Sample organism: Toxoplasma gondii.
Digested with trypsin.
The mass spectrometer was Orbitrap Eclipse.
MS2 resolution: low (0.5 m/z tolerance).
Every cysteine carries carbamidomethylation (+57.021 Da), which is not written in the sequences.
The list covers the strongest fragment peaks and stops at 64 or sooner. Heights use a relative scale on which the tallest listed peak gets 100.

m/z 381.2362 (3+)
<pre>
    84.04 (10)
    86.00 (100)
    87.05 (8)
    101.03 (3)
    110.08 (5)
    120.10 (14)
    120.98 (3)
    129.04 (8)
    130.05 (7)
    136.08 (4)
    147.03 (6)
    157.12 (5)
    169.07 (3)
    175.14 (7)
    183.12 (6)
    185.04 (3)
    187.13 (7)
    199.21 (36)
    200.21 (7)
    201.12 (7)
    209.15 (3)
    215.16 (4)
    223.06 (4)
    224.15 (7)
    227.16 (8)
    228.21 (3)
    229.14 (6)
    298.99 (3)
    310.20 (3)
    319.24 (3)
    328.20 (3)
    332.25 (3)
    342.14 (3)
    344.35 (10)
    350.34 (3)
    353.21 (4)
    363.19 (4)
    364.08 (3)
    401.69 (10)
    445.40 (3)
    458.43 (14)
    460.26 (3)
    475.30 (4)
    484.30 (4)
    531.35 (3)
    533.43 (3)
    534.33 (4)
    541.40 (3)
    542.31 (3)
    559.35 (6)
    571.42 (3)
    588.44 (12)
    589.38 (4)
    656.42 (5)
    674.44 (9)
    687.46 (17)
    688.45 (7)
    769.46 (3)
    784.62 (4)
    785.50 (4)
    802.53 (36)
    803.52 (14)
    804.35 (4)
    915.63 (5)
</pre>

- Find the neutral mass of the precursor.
  1140.687 Da, which is the difference m/z − 1.00728 multiplied by 3.

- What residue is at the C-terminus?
  K, lysine.

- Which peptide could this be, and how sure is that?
  - LLLDVIRGDK (confident)

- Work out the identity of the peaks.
  147.03 = y1 | 319.24 = y3 | 475.30 = y4 | 588.44 = y5 | 687.46 = y6 | 344.35 = y6^2+ | 802.53 = y7 | 401.69 = y7^2+ | 915.63 = y8 | 458.43 = y8^2+ | 227.16 = b2 | 199.21 = a2 | 86.00 = imm(L/I) | 589.38 = y5 isotope | 688.45 = y6 isotope | 803.52 = y7 isotope

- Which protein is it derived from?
  Glucose-6-phosphate 1-dehydrogenase (TGME49_278830, A0A125YW58), residues 796 to 805.